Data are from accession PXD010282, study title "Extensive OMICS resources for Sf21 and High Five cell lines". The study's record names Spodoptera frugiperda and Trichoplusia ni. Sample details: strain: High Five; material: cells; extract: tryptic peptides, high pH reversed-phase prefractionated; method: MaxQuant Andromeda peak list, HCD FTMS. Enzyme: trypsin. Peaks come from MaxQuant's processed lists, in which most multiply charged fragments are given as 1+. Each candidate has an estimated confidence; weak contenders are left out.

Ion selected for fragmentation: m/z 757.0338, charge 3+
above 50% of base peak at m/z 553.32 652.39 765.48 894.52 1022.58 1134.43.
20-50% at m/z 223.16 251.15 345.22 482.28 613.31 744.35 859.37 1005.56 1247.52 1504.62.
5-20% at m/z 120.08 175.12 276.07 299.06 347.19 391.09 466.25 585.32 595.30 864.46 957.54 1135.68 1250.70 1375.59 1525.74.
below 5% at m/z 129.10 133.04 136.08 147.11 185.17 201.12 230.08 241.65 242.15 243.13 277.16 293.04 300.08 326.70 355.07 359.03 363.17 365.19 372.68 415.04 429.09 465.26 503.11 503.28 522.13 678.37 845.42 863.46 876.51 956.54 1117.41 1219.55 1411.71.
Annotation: b9 at 1134.43; y8 at 894.52; y5 at 553.32; y7 at 765.48; y6 at 652.39; y9 at 1022.58; b5 at 613.31; b10 at 1247.52; b6 at 744.35; b2 at 251.15; a2 at 223.16; b12 at 1504.62; b7 at 859.37; y4 at 482.28; y9-17 at 1005.56; y3 at 345.22; imm(F) at 120.08; b3-18 at 347.19; int DC(+57.02) at 276.07; int DC(+57.02)D at 391.09; y13 at 1525.74; b4 at 466.25; y11 at 1250.70; y1 at 175.12; b5-18 at 595.30; b11 at 1375.59; b9-17 at 1117.41; y8-18 at 876.51; y5^2 at 277.16; int LQ at 242.15; y4^2 at 241.65; y9-17^2 at 503.28; y6^2 at 326.70; y4-17 at 465.26; b3 at 365.19; int NTF at 363.17; int MDC(+57.02)D at 522.13; b6^2 at 372.68; int EL at 243.13; imm(C(cam)) at 133.04
Proposed sequence: HLNTFMDC(+57.02)DLQELVAHGLR
Confidence in the match: 99%
Close rivals: none
Molecular formula: C97H153N29O30S2; Monoisotopic mass: 2268.0780 Da; Precursor error: +0.7 ppm; Bond coverage: 16 of 18; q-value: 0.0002; Source protein: Proteasome subunit alpha type (LOC113499985, A0A7E5W881); Taxon: Trichoplusia ni; Stretches of unproven order: H1-L2, G17-L18